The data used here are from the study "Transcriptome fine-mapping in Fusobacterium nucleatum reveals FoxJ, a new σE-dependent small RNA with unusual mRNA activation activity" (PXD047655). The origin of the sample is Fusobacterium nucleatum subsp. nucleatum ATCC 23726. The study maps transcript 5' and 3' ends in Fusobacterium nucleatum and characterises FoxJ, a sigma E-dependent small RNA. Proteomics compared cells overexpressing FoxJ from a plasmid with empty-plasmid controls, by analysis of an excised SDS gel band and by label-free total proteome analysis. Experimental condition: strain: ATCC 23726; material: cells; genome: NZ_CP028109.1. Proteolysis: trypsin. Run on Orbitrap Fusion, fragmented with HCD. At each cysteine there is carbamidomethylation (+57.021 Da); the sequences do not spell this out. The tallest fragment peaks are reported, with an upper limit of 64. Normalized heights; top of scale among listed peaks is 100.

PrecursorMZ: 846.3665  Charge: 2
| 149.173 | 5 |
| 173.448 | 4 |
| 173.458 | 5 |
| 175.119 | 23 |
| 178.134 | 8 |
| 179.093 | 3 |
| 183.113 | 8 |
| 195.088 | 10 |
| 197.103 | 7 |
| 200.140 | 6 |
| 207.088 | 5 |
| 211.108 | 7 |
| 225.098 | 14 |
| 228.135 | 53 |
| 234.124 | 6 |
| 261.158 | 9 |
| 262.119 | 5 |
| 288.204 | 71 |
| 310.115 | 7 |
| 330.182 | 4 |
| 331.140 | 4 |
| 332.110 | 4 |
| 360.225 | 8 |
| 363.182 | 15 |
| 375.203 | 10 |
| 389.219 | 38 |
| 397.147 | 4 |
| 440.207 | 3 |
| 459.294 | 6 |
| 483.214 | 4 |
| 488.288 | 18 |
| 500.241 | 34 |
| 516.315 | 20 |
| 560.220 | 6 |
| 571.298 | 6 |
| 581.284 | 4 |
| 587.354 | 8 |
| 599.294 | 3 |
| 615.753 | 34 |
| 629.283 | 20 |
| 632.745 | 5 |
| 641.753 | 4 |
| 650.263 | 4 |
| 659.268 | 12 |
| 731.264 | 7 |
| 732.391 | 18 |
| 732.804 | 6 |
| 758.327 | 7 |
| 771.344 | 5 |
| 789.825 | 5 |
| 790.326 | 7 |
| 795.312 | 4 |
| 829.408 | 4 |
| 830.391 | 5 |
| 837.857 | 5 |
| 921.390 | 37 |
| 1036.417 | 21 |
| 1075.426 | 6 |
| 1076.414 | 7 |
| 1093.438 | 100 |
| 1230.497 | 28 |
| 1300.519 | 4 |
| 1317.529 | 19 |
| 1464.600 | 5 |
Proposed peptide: LNFSHGDYEEHGMR (prob. 0.99)
Elemental formula: C72H102N22O24S; Precursor mass error: +1.6 ppm; Protein match: Pyruvate kinase (pyk, D5RFQ4); Residues: 36-49; Taxon: Fusobacterium nucleatum
Peak labels:
175.12: y1
195.09: int. HG
197.10: int. SH-CO
200.14: a2
207.09: int. SH-H2O
211.11: b2-NH3
225.10: int. SH
228.14: b2
234.12: int. NF-CO
262.12: int. NF
310.12: int. HGD
363.18: y3
375.20: b3
397.15: int. SHGD
483.21: y4-NH3
500.24: y4
571.30: a5
581.28: b5-H2O
599.29: b5
615.75: y10++
629.28: y5
650.26: y11-H2O++
659.27: y11++
732.80: y12++
758.33: y6
771.34: b7
789.83: y13++
790.33: y13++ isotope
837.86: precursor-NH3++
921.39: y7
1036.42: y8
1075.43: y9-H2O
1076.41: y9-NH3
1093.44: y9
1230.50: y10
1317.53: y11
1464.60: y12